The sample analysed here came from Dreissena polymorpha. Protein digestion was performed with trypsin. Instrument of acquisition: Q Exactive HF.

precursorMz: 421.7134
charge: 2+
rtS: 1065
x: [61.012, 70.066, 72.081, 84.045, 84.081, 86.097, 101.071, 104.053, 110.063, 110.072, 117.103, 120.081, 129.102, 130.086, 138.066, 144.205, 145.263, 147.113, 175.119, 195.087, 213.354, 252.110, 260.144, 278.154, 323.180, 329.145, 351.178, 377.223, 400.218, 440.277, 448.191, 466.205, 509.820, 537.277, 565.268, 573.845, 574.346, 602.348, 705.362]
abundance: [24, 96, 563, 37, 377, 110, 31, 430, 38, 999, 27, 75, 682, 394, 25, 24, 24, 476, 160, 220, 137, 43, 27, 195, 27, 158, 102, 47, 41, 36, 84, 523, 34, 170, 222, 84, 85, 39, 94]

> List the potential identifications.
1. HGGVDVMK (confidence 99%)

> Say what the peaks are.
147.113 y1, 278.154 y2, 377.223 y3, 705.362 y7, 195.087 b2, 252.110 b3, 351.178 b4, 466.205 b5, 129.102 y1-H2O, 130.086 y1-NH3, 260.144 y2-H2O, 448.191 b5-H2O, 323.180 a4, 329.145 int(GGVD), 72.081 Imm-V, 84.081 Imm-K-NH3, 104.053 Imm-M, 110.072 Imm-H